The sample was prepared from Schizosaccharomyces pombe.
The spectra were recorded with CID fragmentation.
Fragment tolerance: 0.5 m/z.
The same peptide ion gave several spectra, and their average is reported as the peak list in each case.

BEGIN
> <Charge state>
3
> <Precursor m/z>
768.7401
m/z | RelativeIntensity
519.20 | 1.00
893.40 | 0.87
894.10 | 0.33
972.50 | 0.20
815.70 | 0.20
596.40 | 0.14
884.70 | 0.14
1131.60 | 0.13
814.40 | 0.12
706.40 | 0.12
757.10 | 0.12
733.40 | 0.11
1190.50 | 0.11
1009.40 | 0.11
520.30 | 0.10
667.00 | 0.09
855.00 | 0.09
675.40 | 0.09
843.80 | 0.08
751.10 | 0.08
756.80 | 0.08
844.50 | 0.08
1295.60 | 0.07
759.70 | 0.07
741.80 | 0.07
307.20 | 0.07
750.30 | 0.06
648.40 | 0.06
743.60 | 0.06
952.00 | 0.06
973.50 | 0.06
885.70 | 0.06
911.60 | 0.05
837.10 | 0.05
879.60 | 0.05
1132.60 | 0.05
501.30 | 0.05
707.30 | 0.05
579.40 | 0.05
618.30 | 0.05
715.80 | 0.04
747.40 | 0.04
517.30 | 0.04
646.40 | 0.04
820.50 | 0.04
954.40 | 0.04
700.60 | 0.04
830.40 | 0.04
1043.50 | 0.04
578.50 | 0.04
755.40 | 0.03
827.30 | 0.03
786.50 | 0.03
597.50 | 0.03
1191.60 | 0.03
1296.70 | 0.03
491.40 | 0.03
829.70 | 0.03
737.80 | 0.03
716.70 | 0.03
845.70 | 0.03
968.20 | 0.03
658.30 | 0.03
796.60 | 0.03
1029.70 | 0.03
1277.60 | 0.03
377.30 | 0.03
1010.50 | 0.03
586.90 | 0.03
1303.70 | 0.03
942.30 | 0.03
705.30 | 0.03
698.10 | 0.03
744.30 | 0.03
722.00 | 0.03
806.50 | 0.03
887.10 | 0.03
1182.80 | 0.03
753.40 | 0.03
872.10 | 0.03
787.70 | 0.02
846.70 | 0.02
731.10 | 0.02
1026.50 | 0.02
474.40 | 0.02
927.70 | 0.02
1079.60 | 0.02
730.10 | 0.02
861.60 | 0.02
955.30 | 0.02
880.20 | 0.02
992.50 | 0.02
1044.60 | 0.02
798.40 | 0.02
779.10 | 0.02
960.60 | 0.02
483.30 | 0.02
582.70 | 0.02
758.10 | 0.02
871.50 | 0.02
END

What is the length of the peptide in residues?
Number of residues: 20.

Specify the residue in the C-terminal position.
Lysine (K)

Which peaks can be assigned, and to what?
307.20  y2 +C(+57.02)K
519.20  y4 +PD
675.40  y6 +GV
1009.40  y9 +GNY
667.00  y12++ +PLI
855.00  y15++ +FTQ
483.30  b4
596.40  b5 +I
844.50  b7 +FT
972.50  b8 +Q
815.70  b14++
843.80  b15++ +G
893.40  b16++ +V
884.70  b16-H2O++
520.30  y4 isotope
597.50  b5 isotope
973.50  b8 isotope
1010.50  y9 isotope

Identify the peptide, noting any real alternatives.
QQILIFTQPLIGNYGVPDC(+57.02)K, probability 99%

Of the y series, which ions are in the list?
y2, y4, y6, y9, y12 and y15.

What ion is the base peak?
That's y4 at m/z 519.20, in other words the last 4 residues (PDCK), charge 1+.

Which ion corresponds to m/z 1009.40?
The peak at m/z 1009.40 is the ion y9, which here means the last 9 residues (GNYGVPDCK), charge 1+.